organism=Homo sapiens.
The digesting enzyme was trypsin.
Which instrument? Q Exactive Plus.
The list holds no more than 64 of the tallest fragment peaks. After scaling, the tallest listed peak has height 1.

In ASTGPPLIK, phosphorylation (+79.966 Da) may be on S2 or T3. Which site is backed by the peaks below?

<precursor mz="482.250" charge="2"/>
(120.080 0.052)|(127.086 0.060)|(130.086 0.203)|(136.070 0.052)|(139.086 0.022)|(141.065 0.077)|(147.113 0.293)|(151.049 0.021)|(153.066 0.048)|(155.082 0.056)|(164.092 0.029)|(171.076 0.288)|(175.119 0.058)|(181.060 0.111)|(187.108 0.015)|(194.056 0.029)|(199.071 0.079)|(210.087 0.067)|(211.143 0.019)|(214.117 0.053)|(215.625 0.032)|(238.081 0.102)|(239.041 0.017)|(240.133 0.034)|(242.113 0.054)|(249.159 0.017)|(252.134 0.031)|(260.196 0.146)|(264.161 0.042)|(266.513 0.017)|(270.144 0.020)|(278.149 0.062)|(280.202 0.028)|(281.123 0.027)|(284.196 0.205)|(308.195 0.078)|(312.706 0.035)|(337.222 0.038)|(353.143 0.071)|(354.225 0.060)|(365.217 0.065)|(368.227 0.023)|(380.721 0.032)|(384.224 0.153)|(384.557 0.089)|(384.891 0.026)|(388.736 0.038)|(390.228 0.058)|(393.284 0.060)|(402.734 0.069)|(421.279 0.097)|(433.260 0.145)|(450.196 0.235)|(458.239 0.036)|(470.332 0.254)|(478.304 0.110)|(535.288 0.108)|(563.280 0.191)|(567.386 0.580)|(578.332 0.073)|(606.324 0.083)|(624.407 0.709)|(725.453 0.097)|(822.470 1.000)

Checked against b2 at 239.041 and y7 at 725.453: S2 fits, no fit for T3. Modification site S2, peptide AS(+79.97)TGPPLIK.

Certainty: secure, 99%
Assigned peaks:
mz,ion
127.086,int. GP-CO
130.086,y1-NH3
141.065,b2-H3PO4
147.113,y1
155.082,int. GP
211.143,int. PL
239.041,b2
242.113,b3-H3PO4
252.134,int. GPP
260.196,y2
284.196,y5 2+
308.195,int. PPL
312.706,y6 2+
354.225,y7-H2O 2+
365.217,int. GPPL
421.279,int. PPLI
433.260,precursor-H3PO4 2+
470.332,y4
567.386,y5
606.324,b7-H3PO4
624.407,y6
725.453,y7